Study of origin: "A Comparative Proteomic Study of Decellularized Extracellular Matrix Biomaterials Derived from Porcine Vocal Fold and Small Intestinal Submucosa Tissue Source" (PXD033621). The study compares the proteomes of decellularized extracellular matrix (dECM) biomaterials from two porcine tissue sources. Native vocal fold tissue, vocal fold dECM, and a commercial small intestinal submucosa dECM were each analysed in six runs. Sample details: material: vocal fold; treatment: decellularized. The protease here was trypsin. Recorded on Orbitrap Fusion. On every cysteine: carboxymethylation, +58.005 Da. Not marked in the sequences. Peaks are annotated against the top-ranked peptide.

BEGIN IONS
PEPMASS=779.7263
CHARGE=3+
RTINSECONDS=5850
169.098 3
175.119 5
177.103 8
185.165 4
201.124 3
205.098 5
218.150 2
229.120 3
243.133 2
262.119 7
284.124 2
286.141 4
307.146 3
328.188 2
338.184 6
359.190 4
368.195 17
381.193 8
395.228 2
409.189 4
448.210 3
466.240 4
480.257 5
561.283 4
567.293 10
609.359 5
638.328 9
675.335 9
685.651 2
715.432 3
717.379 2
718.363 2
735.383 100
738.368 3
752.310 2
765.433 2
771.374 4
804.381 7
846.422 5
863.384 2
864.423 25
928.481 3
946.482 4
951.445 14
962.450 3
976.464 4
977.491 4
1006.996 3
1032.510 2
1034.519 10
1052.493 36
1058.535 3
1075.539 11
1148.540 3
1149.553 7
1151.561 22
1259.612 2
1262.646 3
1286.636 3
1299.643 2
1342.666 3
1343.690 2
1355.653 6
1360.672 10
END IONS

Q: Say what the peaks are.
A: 175.12: y_1; 338.18: y_2; 466.24: y_3; 567.29: y_4; 638.33: y_5; 735.38: y_6; 368.20: y_6^2; 864.42: y_7; 977.49: y_8; 1034.52: y_9; 1149.55: y_10; 1262.65: y_11; 609.36: b_6; 946.48: b_9; 1075.54: b_10; 1360.67: b_13; 717.38: y_6-H2O; 718.36: y_6-NH3; 359.19: y_6-H2O^2; 846.42: y_7-H2O; 480.26: y_8-H2O^2; 928.48: b_9-H2O; 1342.67: b_13-H2O; 185.17: a_2; 169.10: int. PA; 201.12: int. LS; 229.12: int. LD; 243.13: int. EL; 284.12: int. GPE; 286.14: int. LDG

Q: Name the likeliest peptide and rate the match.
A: VLGPELSSYELDGLEPATQYR [99%]

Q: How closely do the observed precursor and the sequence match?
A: Error +1.5 ppm vs. calculated m/z 779.7251.

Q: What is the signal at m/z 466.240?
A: The ion at m/z 466.240 is y_3, corresponding to the last 3 residues (QYR), charge 1+.

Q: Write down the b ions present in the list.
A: b6, b9, b10 and b13.

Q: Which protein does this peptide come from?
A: Collagen alpha-1(VII) chain (COL7A1, F1SKM1), residues 911 to 931.